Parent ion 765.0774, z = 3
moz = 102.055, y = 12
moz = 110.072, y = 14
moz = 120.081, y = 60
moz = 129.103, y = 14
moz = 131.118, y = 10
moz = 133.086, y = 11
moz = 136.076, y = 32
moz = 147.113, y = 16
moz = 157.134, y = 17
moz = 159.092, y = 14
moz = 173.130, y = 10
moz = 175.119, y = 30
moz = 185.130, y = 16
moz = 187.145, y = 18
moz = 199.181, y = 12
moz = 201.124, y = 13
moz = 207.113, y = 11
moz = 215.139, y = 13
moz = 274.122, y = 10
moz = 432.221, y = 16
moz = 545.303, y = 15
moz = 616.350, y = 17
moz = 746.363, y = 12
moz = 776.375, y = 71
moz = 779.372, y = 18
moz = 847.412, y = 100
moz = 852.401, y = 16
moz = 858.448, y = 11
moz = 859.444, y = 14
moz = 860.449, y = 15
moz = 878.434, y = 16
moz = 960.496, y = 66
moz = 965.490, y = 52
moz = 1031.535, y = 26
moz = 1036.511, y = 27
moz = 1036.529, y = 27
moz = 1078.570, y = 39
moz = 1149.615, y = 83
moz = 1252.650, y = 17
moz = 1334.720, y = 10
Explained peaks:
ion	m/z
imm E	102.055
imm H	110.072
internal LA-CO	157.134
y1	175.119
internal LA	185.130
a2	199.181
y3	432.221
y4	545.303
y5	616.350
y6	776.375
y7	847.412
b8	852.401
y8	960.496
b9	965.490
y9	1031.535
b10	1078.570
b11	1149.615
Assignment: ILVHGC[Carbamidomethyl]GDLLALAIAC[Carbamidomethyl]AIQER
Confidence in the match: 99%
Modifications: carbamidomethylation on C6 and carbamidomethylation on C16
Theoretical neutral mass: 2292.2082 Da
Mass error: +0.9 ppm
Backbone bonds with an ion: 12 of 20
Protein match: Translation initiation factor eIF-2B alpha subunit, putative (Tb06.3A7.830, Q585B9)
Protein positions: 109-129
Organism: Trypanosoma brucei
Precursor neutral mass: 2292.210 Da

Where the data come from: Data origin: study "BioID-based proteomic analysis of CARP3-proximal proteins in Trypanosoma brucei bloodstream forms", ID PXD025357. Derived from Trypanosoma brucei. Recorded for this sample: material: cells; time: bloodstream form. Proteins were cut into peptides with trypsin. Instrument: Q Exactive. Multiply charged fragments may be listed at their singly charged m/z, since the data were charge-deconvoluted.